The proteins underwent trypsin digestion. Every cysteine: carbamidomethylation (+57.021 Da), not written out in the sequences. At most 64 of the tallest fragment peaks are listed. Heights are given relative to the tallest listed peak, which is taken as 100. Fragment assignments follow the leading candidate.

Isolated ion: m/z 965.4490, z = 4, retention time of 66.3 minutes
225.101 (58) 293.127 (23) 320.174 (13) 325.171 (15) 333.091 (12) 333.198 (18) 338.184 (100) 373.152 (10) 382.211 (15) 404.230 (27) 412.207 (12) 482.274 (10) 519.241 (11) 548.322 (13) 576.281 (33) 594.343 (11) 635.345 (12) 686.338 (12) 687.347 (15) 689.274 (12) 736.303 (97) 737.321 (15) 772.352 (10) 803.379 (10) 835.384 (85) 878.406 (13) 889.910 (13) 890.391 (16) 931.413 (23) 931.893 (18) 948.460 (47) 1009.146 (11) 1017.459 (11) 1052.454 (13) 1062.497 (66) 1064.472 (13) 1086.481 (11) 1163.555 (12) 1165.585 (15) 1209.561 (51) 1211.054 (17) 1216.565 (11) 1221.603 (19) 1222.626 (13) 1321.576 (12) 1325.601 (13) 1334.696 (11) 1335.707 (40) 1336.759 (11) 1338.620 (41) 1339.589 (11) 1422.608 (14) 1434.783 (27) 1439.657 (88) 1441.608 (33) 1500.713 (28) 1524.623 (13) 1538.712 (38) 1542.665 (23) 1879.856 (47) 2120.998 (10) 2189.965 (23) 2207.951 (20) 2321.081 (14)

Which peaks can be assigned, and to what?
b3 (338.184); y6 (736.303); y12 (1439.657); y7 (835.384); y9 (1062.497); b2 (225.101); y10 (1209.561); y8 (948.460); b16 (1879.856); y11 (1338.620); y13 (1538.712); y5 (576.281); b13 (1500.713); y3 (404.230); y8-NH3 (931.413); b20-H2O (2189.965); b20 (2207.951); y2 (333.198); b21 (2321.081); y12-NH3 (1422.608); b3-H2O (320.174); b15++ (889.910); b5 (548.322); b24++ (1325.601); int. CGD (333.091); y11-NH3 (1321.576); b6 (635.345); y4 (519.241); b18++ (1017.459); int. DAW (373.152); b19 (2120.998)

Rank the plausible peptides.
SHLPLSPCEHGWVYDTPGSSIVTEFNLVCGDAWK
Match probability: 99%
Close rivals: none close